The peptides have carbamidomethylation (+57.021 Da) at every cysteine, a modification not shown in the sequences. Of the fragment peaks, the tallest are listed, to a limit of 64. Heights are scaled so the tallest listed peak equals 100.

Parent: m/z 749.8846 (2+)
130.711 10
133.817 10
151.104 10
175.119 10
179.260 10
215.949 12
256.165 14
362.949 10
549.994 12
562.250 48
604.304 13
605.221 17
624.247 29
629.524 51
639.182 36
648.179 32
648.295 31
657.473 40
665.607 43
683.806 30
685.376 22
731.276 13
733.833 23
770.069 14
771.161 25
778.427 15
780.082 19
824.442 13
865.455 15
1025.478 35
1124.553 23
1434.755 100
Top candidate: KVM[+15.9949]VCSPGLAHQR
Estimated confidence: 0.90
PTMs: oxidation on M3 | Chemical formula: C62H107N21O18S2 | Mass error: +0.1 ppm | Explained intensity: 13% | Source protein: Arginine deiminase (arcA, P13981) | Order not shown by the fragments: K1-M3, P7-Q12
Peak annotations: 175.119 is y1; 778.427 is y7; 865.455 is y8; 1025.478 is y9; 1124.553 is y10

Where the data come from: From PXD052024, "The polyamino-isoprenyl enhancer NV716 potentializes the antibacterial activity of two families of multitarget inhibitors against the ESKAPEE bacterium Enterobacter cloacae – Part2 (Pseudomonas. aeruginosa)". Sample origin: Pseudomonas aeruginosa BWHPSA046. The peptides come from proteins digested with trypsin. The instrument was Q Exactive Plus. The software merged each recognised isotope cluster into one peak at charge 1.